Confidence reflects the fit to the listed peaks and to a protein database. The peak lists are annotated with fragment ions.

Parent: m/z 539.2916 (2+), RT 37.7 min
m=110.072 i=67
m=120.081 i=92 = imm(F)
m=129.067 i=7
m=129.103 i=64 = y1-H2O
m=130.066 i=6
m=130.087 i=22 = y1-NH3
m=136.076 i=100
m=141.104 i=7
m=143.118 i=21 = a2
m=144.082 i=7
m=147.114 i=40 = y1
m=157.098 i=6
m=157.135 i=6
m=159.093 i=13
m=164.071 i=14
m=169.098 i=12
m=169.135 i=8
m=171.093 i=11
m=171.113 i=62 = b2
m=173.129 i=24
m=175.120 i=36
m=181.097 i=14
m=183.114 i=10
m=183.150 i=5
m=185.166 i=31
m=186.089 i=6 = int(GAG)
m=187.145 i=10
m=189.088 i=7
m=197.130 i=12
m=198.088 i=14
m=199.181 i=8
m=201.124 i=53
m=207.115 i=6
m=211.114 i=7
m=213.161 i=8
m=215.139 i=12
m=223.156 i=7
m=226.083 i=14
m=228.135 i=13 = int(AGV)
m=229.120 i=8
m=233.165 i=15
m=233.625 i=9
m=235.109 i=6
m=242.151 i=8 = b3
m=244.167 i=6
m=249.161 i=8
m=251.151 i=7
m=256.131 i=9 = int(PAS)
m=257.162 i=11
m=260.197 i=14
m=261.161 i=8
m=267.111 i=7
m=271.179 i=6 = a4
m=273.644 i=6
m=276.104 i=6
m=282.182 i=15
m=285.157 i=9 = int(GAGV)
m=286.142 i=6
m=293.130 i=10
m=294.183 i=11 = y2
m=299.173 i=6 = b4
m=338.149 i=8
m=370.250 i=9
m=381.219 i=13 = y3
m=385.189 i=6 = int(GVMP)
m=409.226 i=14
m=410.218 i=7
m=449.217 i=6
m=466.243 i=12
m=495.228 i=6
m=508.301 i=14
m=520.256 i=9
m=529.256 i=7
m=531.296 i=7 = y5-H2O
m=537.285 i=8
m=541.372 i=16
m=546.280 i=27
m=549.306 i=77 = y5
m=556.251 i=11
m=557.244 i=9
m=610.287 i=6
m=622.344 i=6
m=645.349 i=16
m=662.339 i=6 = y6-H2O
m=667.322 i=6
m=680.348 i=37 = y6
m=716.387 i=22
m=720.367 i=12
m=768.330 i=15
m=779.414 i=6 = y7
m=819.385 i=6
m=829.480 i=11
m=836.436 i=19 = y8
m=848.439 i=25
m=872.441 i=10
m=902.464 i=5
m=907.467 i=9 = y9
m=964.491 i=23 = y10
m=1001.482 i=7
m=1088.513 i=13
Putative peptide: LGAGVMPASFK
How sure: 99%
Formula: C49H80N12O13S | Monoisotopic mass: 1076.5689 Da | Explained intensity: 36% | Backbone bonds with an ion: 9 of 10 | Order not fixed by the main ion series: P7-A8
Likely also present: IVSLLSESYNPHVR [z=3] - y1 175.120; b2 213.161; y4 508.301; y5 622.344; y7 872.441; y8 1001.482; y9 1088.513

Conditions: The digesting enzyme was trypsin. Fragmentation mode: HCD.